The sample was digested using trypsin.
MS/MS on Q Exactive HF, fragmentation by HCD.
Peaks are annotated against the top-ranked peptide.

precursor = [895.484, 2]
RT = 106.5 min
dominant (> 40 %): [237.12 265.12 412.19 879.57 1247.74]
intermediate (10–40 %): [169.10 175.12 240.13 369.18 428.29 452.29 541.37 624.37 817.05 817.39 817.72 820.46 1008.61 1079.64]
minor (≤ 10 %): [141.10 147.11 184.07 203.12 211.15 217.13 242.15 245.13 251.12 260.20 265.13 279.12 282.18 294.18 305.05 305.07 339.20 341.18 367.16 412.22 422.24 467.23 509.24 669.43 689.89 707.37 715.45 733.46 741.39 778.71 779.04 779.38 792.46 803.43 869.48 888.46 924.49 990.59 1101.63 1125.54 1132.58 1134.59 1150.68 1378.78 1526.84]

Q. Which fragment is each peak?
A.
internal PA-CO: 141.10
y1: 147.11
internal PA: 169.10
internal PL: 211.15
a2: 237.12
internal PAA: 240.13
internal LQ: 242.15
internal FM-CO: 251.12
y2: 260.20
b2: 265.12
internal FM: 279.12
internal LPA: 282.18
internal PLQ: 339.20
internal PAAE: 369.18
b3: 412.19
y4: 428.29
internal PLQL: 452.29
y5: 541.37
y12²⁺: 624.37
y6: 669.43
y13²⁺: 689.89
y8: 879.57
y9: 1008.61
y10: 1079.64
y11: 1150.68
y12: 1247.74
y13: 1378.78

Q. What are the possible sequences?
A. TYFMPAAEPLQLPAIK
How sure: firm

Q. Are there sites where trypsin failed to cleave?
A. Zero missed sites.

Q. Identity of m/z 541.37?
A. The peak at m/z 541.37 is the ion y5, which here means the last 5 residues (LPAIK), charge 1+.

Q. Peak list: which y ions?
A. y1, y2, y4, y5, y6, y8, y9, y10, y11, y12 and y13.

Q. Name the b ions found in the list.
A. b2 and b3.